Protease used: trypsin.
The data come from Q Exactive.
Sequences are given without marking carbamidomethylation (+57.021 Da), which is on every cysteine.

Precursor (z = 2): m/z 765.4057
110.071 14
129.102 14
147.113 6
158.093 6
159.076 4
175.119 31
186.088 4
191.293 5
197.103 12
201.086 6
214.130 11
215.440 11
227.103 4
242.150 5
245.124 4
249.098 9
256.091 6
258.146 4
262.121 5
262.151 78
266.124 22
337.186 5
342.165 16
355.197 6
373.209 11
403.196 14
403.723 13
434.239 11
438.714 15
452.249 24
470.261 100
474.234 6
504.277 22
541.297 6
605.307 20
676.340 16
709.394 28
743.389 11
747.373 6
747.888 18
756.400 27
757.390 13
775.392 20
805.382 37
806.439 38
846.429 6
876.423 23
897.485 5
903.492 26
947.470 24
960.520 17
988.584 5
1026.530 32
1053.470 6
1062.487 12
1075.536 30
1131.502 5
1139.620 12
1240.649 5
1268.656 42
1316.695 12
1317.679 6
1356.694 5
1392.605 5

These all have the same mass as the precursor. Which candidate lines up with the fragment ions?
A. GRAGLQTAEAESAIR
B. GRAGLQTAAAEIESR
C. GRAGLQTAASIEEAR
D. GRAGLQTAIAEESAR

GRAGLQTAAAEIESR, choice B.

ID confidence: 99%
Annotation: 175.119 y1, 262.151 y2, 504.277 y4, 775.392 y7, 846.429 y8, 947.470 y9, 1075.536 y10, 1316.695 y13, 214.130 b2, 897.485 b10, 1026.530 b11, 1139.620 b12, 1268.656 b13, 158.093 y1-NH3, 245.124 y2-NH3, 757.390 y7-H2O, 197.103 b2-NH3, 756.400 prec-H2O^2+, 242.150 int AGL